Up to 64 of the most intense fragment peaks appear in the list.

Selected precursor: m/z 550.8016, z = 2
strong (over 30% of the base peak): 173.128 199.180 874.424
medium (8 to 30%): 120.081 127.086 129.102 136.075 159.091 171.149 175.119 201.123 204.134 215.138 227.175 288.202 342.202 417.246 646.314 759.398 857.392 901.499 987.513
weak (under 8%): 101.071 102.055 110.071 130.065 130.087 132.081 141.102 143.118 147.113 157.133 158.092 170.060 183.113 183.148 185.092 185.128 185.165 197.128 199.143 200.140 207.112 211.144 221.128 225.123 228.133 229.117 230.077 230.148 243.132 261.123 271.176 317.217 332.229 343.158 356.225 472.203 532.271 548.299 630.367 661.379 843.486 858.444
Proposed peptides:
  LIDLNDELR (confidence 99%)
Intensity explained: 60%; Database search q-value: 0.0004; Protein: HAT repeat-containing protein (DDB_G0290181, Q54GG4); Residues: 255-263; Taxon: Dictyostelium discoideum; Measured neutral mass: 1099.589 Da
Assigned peaks:
mz,ion
874.424,y7
199.180,a2
759.398,y6
646.314,y5
175.119,y1
342.202,b3
227.175,b2
987.513,y8
201.123,int ID-CO
215.138,int EL-CO
288.202,y2
417.246,y3
857.392,y7-NH3
229.117,int ID
532.271,y4
243.132,int EL
225.123,int EL-H2O
343.158,int DLN
200.140,int LN-CO
230.077,int ND
228.133,int LN
102.055,E immonium
158.092,y1-NH3
472.203,int LNDE
271.176,y2-NH3

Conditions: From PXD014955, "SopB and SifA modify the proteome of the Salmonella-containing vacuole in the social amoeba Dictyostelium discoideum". Organisms in this study: Dictyostelium discoideum and Salmonella enterica subsp. enterica serovar Typhimurium str. 14028S. Conditions of this sample: fraction: gel slice 3. The protease here was trypsin. Tandem mass spectra were obtained on Q Exactive by means of HCD fragmentation.